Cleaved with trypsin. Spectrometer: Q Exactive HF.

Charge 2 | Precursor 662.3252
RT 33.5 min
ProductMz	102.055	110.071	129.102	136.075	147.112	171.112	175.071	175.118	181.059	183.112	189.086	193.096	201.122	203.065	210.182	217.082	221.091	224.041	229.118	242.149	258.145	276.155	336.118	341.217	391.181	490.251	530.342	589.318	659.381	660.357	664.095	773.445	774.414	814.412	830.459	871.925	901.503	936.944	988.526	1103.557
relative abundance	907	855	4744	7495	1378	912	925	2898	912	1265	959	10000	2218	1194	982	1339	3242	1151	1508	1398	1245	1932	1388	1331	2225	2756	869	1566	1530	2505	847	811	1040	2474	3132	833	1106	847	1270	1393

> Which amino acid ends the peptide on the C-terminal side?
That is lysine (K).

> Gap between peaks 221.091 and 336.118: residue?
Subtraction gives 115.027, which matches the residue mass of aspartate (D) (115.027).

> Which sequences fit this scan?
1) GYDSAGLAVVDEK - 99%

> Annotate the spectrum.
147.112 → y1
276.155 → y2
391.181 → y3
490.251 → y4
589.318 → y5
660.357 → y6
773.445 → y7
830.459 → y8
901.503 → y9
988.526 → y10
1103.557 → y11
221.091 → b2
336.118 → b3
129.102 → y1-H2O
258.145 → y2-H2O
193.096 → a2
171.112 → GL internal
175.071 → DS-CO internal
203.065 → DS internal
242.149 → AGL internal
341.217 → GLAV internal
102.055 → E immonium
136.075 → Y immonium

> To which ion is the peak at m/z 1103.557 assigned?
For m/z 1103.557, the assignment is y11: the last 11 residues (DSAGLAVVDEK), charge 1+.

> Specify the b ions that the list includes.
b2 and b3.